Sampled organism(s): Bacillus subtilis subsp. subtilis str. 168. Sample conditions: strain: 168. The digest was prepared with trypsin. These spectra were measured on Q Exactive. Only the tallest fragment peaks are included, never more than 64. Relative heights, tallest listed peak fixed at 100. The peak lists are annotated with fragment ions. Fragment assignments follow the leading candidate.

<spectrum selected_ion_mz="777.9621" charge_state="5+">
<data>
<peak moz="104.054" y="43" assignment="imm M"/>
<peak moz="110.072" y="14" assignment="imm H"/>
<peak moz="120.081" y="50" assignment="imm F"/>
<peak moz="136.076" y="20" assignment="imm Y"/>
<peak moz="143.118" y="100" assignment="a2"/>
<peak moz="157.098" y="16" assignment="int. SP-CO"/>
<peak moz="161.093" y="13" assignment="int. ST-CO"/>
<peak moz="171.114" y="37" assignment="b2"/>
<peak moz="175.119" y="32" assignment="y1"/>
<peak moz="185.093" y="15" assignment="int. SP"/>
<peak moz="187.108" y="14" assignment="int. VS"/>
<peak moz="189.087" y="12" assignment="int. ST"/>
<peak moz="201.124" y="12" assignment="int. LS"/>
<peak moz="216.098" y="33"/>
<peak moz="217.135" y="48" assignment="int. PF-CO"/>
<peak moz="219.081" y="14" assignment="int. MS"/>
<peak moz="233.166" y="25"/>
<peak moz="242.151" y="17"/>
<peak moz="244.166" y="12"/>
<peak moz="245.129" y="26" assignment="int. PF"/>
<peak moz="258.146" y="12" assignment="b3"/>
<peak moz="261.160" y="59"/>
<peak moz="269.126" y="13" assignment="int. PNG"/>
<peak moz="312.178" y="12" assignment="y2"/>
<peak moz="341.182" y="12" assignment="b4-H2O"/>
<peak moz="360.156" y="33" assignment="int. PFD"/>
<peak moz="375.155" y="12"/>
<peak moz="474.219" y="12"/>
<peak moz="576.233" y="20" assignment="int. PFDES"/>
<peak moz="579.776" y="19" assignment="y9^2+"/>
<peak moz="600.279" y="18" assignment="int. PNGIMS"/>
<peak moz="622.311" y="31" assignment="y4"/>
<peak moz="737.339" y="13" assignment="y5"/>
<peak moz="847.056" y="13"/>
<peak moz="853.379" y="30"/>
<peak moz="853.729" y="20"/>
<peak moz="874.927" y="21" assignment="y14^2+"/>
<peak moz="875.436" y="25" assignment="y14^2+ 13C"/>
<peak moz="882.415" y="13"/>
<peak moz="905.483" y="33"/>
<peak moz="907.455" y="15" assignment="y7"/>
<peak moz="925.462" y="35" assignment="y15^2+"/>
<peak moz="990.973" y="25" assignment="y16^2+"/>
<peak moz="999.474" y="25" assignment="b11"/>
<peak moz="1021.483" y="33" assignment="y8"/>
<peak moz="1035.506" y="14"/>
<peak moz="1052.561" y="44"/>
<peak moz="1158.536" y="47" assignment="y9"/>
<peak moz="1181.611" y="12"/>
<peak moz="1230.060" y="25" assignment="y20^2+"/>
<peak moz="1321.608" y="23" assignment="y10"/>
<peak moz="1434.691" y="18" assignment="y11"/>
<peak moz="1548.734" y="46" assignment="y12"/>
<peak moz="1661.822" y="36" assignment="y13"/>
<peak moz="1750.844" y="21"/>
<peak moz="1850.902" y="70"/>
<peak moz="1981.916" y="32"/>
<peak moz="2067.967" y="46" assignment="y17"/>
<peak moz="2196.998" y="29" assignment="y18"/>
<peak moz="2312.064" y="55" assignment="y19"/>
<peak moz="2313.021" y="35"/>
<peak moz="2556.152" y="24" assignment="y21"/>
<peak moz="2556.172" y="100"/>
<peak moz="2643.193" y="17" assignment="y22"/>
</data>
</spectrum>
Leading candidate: GLSTADVSPNGIMSPFDESMTSLNLYHNGIDFYHR - 0.99
Mods: none
Elemental formula: C170H253N45O56S2
Calculated mass: 3884.7774 Da
Precursor error: -0.9 ppm
Intensity explained: 66%
Bonds covered: 23 of 34
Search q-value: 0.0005
From protein: Aryl-phospho-beta-D-glucosidase BglH (bglH, P40740)
Protein positions: 33-67
Protein's organism: Bacillus subtilis
Residues whose order the peaks leave open: G1-L2, T4-G11, I12-M13, G29-I30, F32-Y33